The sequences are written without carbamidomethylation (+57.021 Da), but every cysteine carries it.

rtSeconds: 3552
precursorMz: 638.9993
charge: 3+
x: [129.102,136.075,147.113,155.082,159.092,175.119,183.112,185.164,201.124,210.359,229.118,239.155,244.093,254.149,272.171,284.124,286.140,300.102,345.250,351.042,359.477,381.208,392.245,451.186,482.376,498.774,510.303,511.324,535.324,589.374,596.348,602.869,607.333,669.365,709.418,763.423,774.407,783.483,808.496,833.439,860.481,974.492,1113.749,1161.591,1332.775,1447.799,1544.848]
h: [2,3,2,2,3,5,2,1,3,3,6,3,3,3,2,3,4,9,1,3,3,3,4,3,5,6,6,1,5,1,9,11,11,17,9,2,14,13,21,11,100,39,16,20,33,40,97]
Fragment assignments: 175.119 y1, 284.124 int(APD), 300.102 b3, 392.245 y6(2+), 783.483 y6, 1332.775 y11, 1447.799 y12, 1544.848 y13
Rank 1: (-17.03)-QGMAPDALEHVPLELRR
Confidence: 0.90
PTMs: cyclisation to pyroglutamate on the N-terminus; Molecular formula: C83H135N25O25S; Theoretical neutral mass: 1913.9782 Da; Explained intensity: 37%; Bonds covered: 6 of 16; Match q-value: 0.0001; Species: Chlamydomonas reinhardtii; Measured neutral mass: 1913.976 Da; Residues the ladder does not order: Q1-M3, A7-V11, P12-R16

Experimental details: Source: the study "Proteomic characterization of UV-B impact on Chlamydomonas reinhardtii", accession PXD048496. The sample is from Chlamydomonas reinhardtii. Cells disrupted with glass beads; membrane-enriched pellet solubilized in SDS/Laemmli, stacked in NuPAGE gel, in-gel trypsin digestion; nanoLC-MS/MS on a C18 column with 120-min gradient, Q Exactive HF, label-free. Conditions of this sample: material: cells, membrane-enriched pellet; treatment: control (UV-B blocked); time: 16 h; medium: High Salt Medium. Peptides were generated by digestion with trypsin. Instrument of acquisition: Q Exactive HF.